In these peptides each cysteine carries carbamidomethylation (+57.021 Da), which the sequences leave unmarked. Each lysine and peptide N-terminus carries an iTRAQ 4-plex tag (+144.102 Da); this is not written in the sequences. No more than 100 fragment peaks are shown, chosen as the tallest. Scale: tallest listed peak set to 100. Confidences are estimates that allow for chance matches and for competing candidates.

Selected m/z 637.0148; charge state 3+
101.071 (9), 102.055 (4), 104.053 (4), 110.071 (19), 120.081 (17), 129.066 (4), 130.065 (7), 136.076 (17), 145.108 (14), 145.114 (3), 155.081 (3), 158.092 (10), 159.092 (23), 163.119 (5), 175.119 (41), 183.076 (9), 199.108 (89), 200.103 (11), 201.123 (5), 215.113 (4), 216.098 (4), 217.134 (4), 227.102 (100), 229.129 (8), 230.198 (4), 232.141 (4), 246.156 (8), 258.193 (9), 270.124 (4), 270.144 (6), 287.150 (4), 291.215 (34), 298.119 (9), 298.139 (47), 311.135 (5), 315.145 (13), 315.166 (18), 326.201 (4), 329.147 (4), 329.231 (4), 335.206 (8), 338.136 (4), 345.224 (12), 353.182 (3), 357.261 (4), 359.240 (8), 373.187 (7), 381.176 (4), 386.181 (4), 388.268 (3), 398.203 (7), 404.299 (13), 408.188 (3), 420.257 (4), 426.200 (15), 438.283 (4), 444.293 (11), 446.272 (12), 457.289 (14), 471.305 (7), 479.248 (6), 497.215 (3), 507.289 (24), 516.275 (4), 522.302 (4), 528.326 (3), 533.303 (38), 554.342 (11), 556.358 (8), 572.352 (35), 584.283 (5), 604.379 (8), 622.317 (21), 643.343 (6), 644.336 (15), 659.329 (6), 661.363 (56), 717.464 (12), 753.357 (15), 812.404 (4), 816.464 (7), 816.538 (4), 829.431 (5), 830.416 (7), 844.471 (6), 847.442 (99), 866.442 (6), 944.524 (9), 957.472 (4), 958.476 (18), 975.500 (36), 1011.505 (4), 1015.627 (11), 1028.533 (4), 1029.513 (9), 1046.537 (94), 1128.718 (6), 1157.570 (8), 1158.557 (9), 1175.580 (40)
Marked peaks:
mz,ion
291.215,y1
420.257,y2
507.289,y3
622.317,y4
753.357,y5
866.442,y6
258.193,b1
357.261,b2
471.305,b3
572.352,b4
944.524,b7
554.342,b4-H2O
230.198,a1
101.071,imm. Q
102.055,imm. E
104.053,imm. M
120.081,imm. F
145.108,cleaved tag
Peptide matches:
1. IVNTPFQVLMN(deam)SEK (high, 90%)
PTMs: deamidation on N11
Molecular formula: C80[13C]6H141N19[15N]2O25S
Precursor error: -2.3 ppm
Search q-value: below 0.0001
From protein: Transmembrane 9 superfamily member 4 (Tm9sf4, Q8BH24)
Location: 85-98
Taxon: Mus musculus
Measured neutral mass: 1908.023 Da
Residues whose order the peaks leave open: P5-Q7

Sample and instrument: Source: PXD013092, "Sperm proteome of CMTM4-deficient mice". The biological source of the sample is Mus musculus. Proteolysis was carried out with trypsin. Instrument for these spectra: Q Exactive.